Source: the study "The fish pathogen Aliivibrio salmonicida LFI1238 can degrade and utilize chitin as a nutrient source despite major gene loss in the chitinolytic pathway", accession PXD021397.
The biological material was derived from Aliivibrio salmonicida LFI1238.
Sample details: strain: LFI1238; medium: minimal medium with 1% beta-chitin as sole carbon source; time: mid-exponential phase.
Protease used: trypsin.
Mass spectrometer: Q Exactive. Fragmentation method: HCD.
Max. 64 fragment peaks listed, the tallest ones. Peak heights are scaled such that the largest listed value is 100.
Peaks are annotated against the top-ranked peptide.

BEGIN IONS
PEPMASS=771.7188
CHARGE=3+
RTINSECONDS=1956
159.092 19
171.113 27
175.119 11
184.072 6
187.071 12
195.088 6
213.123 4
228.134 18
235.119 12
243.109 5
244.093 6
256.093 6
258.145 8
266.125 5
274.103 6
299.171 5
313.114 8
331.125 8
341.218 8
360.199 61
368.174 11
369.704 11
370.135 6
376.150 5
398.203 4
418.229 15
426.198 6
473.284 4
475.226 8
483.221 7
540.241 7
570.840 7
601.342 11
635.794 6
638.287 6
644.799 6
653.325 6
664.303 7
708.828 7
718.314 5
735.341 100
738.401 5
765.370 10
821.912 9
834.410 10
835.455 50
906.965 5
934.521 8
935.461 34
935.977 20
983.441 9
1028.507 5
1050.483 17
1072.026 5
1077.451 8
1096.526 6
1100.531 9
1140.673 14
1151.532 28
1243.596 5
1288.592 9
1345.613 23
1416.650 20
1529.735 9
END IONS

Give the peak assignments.
y1 175.119; y3 360.199; y4 475.226; y5 638.287; y6 735.341; y6^2+ 368.174; y7 834.410; y8 935.461; y9 1050.483; y10 1151.532; y11 1288.592; y11^2+ 644.799; y12 1345.613; y13 1416.650; y13^2+ 708.828; y14 1529.735; y14^2+ 765.370; y15^2+ 821.912; y17^2+ 906.965; y20^2+ 1028.507; y21^2+ 1072.026; y22^2+ 1100.531; b2 171.113; b3 258.145; y6-NH3 718.314; y11-H2O^2+ 635.794; y12-H2O^2+ 664.303; b5-H2O 426.198; b6-H2O 483.221; b7-H2O 540.241; b8-H2O 653.325; int(GE) 187.071; int(GH) 195.088; int(GGL) 228.134; int(DQ) 244.093; int(SGE-H2O) 256.093; int(AGH) 266.125; int(SGE) 274.103; int(GSGE) 331.125; int(GGLL) 341.218; int(PYD) 376.150

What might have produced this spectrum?
LGSGEGGLLLAGHTDTVPYDQGR
Probability: 99%

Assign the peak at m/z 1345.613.
m/z 1345.613 is assigned as y12, that is, the last 12 residues (GHTDTVPYDQGR), charge 1+.

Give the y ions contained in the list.
y1, y3, y4, y5, y6, y7, y8, y9, y10, y11, y12, y13, y14, y15, y17, y20, y21 and y22.